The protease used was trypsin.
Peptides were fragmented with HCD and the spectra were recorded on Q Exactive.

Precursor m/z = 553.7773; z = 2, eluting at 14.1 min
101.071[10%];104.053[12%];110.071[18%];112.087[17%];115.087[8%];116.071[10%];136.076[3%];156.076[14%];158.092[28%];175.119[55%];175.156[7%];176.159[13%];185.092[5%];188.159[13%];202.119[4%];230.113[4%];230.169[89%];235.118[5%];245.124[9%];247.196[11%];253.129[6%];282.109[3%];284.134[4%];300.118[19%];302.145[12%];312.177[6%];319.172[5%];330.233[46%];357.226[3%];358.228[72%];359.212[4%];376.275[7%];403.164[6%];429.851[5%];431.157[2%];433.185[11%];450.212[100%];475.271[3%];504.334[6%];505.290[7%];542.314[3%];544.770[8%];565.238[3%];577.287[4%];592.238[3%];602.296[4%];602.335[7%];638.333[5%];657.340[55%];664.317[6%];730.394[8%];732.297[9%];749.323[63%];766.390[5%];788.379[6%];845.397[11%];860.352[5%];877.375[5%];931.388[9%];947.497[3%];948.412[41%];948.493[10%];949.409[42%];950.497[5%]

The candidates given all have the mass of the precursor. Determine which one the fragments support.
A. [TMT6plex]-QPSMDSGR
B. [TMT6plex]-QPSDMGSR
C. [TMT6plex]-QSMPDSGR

B

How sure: 99%
Peak labels:
- 101.071: Imm-Q
- 104.053: Imm-M
- 112.087: Imm-R-NH3
- 158.092: y1-NH3
- 175.119: y1
- 185.092: internal PS
- 230.169: whole tag
- 245.124: y2-NH3
- 282.109: internal PSD-H2O
- 300.118: internal PSD
- 302.145: y3-NH3
- 319.172: y3
- 330.233: a1
- 358.228: b1
- 431.157: internal PSDM
- 433.185: y4-NH3
- 450.212: y4
- 542.314: b3
- 544.770: p-H2O(2+)
- 565.238: y5
- 657.340: b4
- 732.297: y7-NH3
- 749.323: y7
- 788.379: b5
- 845.397: b6